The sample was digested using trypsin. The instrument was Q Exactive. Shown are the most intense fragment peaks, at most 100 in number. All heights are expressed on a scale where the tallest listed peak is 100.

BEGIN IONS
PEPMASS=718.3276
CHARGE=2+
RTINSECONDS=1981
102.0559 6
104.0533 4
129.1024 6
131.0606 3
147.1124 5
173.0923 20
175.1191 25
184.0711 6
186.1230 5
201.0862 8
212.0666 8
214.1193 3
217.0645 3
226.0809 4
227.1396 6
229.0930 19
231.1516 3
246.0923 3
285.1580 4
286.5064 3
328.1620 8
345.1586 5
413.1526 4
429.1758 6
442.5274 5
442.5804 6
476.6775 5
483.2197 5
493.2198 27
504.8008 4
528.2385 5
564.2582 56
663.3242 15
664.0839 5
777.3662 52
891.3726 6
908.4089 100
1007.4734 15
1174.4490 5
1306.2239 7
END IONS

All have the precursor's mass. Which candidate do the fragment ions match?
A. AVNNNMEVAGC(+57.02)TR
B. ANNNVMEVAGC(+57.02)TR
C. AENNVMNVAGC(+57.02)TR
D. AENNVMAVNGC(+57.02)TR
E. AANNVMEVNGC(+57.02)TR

C, AENNVMNVAGC(+57.02)TR.

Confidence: 99%
Matched peaks: 102.0559 [E immonium] | 104.0533 [M immonium] | 173.0923 [a2+] | 175.1191 [y1+] | 186.1230 [NV-CO internal] | 201.0862 [b2+] | 214.1193 [NV internal] | 229.0930 [NN internal] | 246.0923 [MN internal] | 285.1580 [NVA internal] | 328.1620 [NNV internal] | 345.1586 [NVM internal] | 429.1758 [b4+] | 493.2198 [y4+] | 528.2385 [b5+] | 564.2582 [y5+] | 663.3242 [y6+] | 777.3662 [y7+] | 891.3726 [y8-NH3+] | 908.4089 [y8+] | 1007.4734 [y9+]